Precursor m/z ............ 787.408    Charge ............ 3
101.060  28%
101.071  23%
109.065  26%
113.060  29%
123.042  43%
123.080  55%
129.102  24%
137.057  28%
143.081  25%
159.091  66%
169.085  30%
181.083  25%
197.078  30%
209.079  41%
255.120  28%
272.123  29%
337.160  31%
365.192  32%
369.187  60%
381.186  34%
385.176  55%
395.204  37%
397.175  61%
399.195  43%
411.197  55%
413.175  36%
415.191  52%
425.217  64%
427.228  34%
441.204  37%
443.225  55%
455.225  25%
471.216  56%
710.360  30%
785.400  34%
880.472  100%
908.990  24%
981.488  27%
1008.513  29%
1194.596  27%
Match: AAELEPEQLLAWQGLASLYEK isolated at M+1 (confidence 35%)
Annotated peaks: immonium Q 101.071; y1-H2O 129.102; b2 143.081; immonium W 159.091; b3 272.123; y6 710.360; y8 880.472; b9 981.488; y9 1008.513; y10 1194.596

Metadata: Species in the dataset: Homo sapiens and Mus musculus. Sample details: method: HCD, Orbitrap MS/MS peak list (MaxQuant). Proteins were proteolysed with trypsin. These are deconvoluted peaks, so an ion of higher charge, the precursor included, can appear at its 1+ m/z.